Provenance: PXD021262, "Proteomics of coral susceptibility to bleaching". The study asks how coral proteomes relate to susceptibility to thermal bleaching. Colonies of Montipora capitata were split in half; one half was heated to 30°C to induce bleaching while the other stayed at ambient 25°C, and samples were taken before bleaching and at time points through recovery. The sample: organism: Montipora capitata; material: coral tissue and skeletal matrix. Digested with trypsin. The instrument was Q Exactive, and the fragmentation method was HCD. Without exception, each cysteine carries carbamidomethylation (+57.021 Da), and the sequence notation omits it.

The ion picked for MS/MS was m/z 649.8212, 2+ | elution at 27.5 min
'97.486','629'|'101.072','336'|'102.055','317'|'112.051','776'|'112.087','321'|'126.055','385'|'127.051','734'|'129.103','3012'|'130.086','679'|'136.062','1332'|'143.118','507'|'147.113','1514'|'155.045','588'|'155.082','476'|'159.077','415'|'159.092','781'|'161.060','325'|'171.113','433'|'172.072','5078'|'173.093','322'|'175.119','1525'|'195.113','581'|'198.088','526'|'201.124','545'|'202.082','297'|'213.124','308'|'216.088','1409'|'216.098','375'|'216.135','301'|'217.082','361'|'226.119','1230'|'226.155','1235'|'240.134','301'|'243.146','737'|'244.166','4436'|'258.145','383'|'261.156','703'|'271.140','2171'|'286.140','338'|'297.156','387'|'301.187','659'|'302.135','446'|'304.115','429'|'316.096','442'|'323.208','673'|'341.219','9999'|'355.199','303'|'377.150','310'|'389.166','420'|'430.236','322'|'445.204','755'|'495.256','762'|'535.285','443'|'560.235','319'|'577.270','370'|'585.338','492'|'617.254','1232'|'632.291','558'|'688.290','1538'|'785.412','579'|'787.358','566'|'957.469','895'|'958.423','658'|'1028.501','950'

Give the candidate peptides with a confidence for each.
GNVAGDSKNDPPK
Probability: 99%
Alternative assignments: -

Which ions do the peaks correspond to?
y3 341.219
b2 172.072
y2 244.166
y1-H2O 129.103
b3 271.140
y1 147.113
y2-H2O 226.155
y10 1028.501
y9 957.469
internal-DSKN 445.204
a3 243.146
y1-NH3 130.086
y3-H2O 323.208
b10 958.423
b2-NH3 155.045
internal-PP 195.113
y7 785.412
internal-VA-CO 143.118
internal-VA 171.113
internal-SK 216.135

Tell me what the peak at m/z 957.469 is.
m/z 957.469 is y9: the last 9 residues (GDSKNDPPK), charge 1+.

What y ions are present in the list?
y1, y2, y3, y7, y9 and y10.